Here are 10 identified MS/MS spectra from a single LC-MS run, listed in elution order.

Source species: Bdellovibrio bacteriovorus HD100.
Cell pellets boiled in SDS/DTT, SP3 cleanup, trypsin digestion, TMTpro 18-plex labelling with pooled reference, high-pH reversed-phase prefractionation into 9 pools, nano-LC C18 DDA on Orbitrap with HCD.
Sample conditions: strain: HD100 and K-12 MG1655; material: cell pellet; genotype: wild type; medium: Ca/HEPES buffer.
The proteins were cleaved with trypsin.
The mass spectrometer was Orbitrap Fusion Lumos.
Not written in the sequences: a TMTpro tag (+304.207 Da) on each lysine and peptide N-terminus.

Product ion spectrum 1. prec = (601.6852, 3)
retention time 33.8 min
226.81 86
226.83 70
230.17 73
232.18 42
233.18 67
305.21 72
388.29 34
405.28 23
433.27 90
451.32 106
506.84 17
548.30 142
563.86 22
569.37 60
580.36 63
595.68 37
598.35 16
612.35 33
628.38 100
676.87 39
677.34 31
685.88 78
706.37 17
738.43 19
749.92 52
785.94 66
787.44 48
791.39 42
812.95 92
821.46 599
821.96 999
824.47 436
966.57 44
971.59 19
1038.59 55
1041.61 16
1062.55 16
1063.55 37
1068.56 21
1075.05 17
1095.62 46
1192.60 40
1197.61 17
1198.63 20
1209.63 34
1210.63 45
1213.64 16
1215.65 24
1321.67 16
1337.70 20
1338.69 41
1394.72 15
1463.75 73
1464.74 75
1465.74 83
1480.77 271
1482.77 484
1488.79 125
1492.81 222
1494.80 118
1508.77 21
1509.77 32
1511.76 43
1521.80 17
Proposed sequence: QDENKEK, probability 90%
Monoisotopic mass: 1802.0356 Da
Cleavages seen: 6 of 6
Assignments: 548.30 is b2, 451.32 is y1, 628.38 is y5^2, 433.27 is b1, 305.21 is tag ion, 580.36 is y2, 791.39 is b4, 676.87 is b6^2, 595.68 is precursor-18^3, 612.35 is b5^2, 677.34 is b3, 405.28 is a1, 563.86 is y4^2, 506.84 is y3^2

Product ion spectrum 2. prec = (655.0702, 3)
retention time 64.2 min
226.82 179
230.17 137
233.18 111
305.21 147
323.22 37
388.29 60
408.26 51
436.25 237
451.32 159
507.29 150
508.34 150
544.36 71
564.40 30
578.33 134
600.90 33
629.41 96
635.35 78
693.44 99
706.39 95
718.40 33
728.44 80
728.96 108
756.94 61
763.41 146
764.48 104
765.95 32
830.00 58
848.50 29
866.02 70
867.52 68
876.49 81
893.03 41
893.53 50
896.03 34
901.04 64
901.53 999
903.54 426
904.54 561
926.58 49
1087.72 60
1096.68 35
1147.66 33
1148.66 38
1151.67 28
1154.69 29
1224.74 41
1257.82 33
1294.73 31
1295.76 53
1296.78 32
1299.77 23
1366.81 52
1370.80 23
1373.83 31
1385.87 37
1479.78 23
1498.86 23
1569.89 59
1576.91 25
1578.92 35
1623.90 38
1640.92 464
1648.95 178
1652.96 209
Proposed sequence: MAAGAGIKFGK, probability 99%
Monoisotopic mass: 1962.1906 Da
Cleavages seen: 9 of 10
Assignments: 436.25 is b1, 451.32 is y1, 508.34 is y2, 507.29 is b2, 305.21 is tag ion, 763.41 is b6, 578.33 is b3, 728.96 is y9^2, 764.48 is y10^2, 693.44 is y8^2, 629.41 is y6^2, 706.39 is b5, 876.49 is b7, 728.44 is b9^2, 635.35 is b4, 544.36 is y4^2, 756.94 is b10^2, 1087.72 is y4, 408.26 is a1, 1385.87 is y8, 1257.82 is y6, 600.90 is y5^2, 848.50 is a7

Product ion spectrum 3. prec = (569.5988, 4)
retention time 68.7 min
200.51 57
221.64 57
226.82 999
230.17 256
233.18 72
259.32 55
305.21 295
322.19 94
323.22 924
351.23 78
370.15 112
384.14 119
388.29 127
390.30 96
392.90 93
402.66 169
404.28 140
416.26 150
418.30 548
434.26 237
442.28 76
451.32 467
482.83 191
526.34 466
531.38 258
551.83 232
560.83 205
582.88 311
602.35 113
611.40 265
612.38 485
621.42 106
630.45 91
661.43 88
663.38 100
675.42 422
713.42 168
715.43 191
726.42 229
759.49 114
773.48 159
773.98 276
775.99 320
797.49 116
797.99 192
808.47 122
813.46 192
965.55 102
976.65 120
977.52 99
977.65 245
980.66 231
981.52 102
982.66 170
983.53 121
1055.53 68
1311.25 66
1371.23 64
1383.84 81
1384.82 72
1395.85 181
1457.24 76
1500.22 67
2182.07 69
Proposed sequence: IKNSIGQLSNPVQIR, probability 99%
Monoisotopic mass: 2274.3669 Da
Cleavages seen: 10 of 14
Assignments: 418.30 is b1, 612.38 is y5, 526.34 is b4^2, 675.42 is b7^2, 582.88 is b5^2, 305.21 is tag ion, 611.40 is b6^2, 726.42 is y6, 813.46 is y7, 482.83 is b3^2, 416.26 is y3, 390.30 is a1

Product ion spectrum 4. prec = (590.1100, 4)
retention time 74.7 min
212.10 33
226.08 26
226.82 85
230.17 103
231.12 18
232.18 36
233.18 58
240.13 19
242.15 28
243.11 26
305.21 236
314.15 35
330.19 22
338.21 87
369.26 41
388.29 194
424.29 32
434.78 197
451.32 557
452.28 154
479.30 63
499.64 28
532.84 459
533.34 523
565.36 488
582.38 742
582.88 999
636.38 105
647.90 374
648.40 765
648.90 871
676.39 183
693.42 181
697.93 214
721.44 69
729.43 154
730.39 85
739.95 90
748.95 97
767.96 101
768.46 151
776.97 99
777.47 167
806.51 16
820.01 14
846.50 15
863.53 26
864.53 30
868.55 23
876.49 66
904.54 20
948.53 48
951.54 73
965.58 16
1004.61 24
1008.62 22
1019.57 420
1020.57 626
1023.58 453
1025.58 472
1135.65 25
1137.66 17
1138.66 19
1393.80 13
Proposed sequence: KMPVVMVTGLQNK, probability 99%
Monoisotopic mass: 2356.4156 Da
Cleavages seen: 10 of 12
Assignments: 582.88 is b5^2 isotope, 582.38 is b5^2, 451.32 is y1, 533.34 is b4^2 isotope, 565.36 is y2, 532.84 is b4^2, 647.90 is b6^2, 305.21 is tag ion, 434.78 is b2^2, 676.39 is y3-17, 693.42 is y3, 369.26 is b1^2, 863.53 is y5, 868.55 is b2, 806.51 is y4, 846.50 is y5-17

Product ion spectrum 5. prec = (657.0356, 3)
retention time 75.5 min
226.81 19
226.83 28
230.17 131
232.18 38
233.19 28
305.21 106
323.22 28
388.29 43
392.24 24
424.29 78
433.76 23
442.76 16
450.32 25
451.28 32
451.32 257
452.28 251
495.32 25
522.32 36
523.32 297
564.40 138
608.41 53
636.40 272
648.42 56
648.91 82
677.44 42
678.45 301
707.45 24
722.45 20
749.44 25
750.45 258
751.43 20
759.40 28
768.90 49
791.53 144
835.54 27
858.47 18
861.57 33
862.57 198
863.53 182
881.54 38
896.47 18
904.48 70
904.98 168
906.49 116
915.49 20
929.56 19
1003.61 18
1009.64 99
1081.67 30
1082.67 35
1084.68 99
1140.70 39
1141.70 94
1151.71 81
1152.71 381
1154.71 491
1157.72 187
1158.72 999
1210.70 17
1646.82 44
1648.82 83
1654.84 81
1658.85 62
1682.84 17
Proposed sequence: SYGFVGWNFRK, probability 90%
Monoisotopic mass: 1968.0867 Da
Cleavages seen: 4 of 10
Assignments: 451.32 is y1, 305.21 is tag ion, 759.40 is b4, 915.49 is b6, 858.47 is b5, 1210.70 is y7

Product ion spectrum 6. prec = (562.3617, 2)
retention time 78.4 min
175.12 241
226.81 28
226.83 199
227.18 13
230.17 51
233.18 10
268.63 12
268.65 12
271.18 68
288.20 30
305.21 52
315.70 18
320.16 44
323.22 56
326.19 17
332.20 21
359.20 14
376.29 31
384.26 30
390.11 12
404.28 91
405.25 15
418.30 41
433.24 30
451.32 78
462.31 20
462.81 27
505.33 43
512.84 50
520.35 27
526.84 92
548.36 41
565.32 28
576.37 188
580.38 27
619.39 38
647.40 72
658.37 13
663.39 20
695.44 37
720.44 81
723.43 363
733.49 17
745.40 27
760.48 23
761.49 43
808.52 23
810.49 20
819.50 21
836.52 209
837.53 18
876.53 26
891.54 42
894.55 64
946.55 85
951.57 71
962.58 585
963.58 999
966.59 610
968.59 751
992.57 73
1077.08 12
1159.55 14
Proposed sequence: VTAFLIR, probability 98%
Monoisotopic mass: 1122.7086 Da
Cleavages seen: 6 of 6
Assignments: 723.43 is b4, 175.12 is y1, 836.52 is b5, 576.37 is b3, 404.28 is b1, 720.44 is y6, 271.18 is y2-17, 305.21 is tag ion, 320.16 is int. TAF, 505.33 is b2, 619.39 is y5, 695.44 is a4, 376.29 is a1, 288.20 is y2, 433.24 is int. TAFL, 384.26 is y3-17, 808.52 is a5, 332.20 is int. AFL

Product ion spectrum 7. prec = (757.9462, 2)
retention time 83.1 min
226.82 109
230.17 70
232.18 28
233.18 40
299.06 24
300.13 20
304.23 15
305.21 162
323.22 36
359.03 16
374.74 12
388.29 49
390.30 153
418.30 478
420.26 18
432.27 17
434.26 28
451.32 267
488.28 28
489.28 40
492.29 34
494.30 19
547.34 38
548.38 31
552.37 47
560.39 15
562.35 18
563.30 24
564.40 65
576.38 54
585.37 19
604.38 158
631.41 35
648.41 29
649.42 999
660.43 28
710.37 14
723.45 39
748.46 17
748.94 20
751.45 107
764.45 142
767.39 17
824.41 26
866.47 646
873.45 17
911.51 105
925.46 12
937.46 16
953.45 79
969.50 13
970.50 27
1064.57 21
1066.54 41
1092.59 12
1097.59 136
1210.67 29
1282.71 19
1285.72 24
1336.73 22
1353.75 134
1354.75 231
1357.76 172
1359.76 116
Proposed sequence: LWFDPTK, probability 99%
Monoisotopic mass: 1513.8790 Da
Cleavages seen: 6 of 6
Assignments: 649.42 is y3, 866.47 is b4, 418.30 is b1, 451.32 is y1, 305.21 is tag ion, 604.38 is b2, 390.30 is a1, 764.45 is y4, 1097.59 is y6, 751.45 is b3, 911.51 is y5, 576.38 is a2, 552.37 is y2, 723.45 is a3, 631.41 is y3-18, 1064.57 is b6, 748.94 is precursor-18^2

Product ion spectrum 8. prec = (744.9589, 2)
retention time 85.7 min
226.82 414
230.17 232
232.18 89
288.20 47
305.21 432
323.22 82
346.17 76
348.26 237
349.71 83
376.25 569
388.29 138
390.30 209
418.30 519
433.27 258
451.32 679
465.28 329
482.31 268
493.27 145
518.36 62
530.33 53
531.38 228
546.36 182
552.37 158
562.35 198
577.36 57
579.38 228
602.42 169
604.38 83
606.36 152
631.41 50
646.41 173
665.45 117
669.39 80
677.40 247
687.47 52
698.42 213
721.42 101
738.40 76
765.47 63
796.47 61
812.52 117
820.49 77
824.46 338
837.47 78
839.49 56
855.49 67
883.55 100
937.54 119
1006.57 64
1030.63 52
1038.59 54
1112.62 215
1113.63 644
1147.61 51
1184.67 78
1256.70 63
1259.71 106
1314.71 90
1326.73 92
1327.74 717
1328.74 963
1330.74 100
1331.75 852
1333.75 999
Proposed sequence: GMLAFITK, probability 99%
Monoisotopic mass: 1487.9031 Da
Cleavages seen: 6 of 7
Assignments: 451.32 is y1, 305.21 is tag ion, 824.46 is b5, 465.28 is a2, 433.27 is y5-18^2, 677.40 is b4, 552.37 is y2, 606.36 is b3, 493.27 is b2, 937.54 is b6, 665.45 is y3, 812.52 is y4, 883.55 is y5, 796.47 is a5, 1038.59 is b7

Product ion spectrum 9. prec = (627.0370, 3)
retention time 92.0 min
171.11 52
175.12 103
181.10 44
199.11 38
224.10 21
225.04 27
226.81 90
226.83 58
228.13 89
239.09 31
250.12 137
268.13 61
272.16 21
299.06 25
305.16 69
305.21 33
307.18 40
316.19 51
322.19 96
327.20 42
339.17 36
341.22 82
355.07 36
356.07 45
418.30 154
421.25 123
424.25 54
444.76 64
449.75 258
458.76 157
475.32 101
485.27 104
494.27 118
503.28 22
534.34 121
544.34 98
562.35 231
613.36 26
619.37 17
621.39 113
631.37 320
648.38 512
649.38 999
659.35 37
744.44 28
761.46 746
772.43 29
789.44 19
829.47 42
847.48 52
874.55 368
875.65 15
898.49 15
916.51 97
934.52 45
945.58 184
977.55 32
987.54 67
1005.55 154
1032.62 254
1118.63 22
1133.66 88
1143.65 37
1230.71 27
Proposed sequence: IGSSPTSAIINIVFR, probability 99%
Monoisotopic mass: 1878.0899 Da
Cleavages seen: 14 of 14
Assignments: 649.38 is b4, 761.46 is y6, 648.38 is y5, 874.55 is y7, 631.37 is b4-18, 1032.62 is y9, 562.35 is b3, 945.58 is y8, 418.30 is b1, 1005.55 is b8, 421.25 is y3, 534.34 is y4, 621.39 is a4, 175.12 is y1, 475.32 is b2, 544.34 is b3-18, 916.51 is b7-18, 322.19 is y2, 228.13 is int. IN, 1133.66 is y10, 341.22 is int. IIN, 305.16 is y2-17, 987.54 is b8-18, 847.48 is b6, 171.11 is int. PT-28, 934.52 is b7, 181.10 is int. PT-18, 327.20 is int. NIV, 829.47 is b6-18, 199.11 is int. PT, 305.21 is tag ion, 977.55 is a8, 744.44 is y6-17, 1230.71 is y11, 1118.63 is b9, 272.16 is int. SAI

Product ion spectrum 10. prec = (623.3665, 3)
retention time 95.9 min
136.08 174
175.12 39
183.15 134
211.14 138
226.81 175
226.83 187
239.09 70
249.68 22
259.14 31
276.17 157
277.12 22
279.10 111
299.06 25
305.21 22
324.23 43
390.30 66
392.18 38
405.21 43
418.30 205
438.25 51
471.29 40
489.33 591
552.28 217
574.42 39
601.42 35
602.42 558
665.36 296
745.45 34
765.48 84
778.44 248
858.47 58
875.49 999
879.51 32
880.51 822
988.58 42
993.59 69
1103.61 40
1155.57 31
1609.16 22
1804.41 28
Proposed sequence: LAIYDIPLLFETR, probability 99%
Monoisotopic mass: 1867.0780 Da
Cleavages seen: 12 of 12
Assignments: 875.49 is y7, 880.51 is b5, 489.33 is b2, 602.42 is b3, 665.36 is y5, 778.44 is y6, 552.28 is y4, 418.30 is b1, 136.08 is imm(Y), 276.17 is y2, 211.14 is int. IP, 183.15 is int. IP-28, 279.10 is int. YD, 765.48 is b4, 993.59 is b6, 390.30 is a1, 858.47 is y7-17, 438.25 is y7^2, 405.21 is y3, 324.23 is int. IPL, 988.58 is y8, 471.29 is int. PLLF, 1103.61 is y9, 175.12 is y1, 574.42 is a3, 392.18 is int. IYD, 259.14 is y2-17, 277.12 is int. FE, 305.21 is tag ion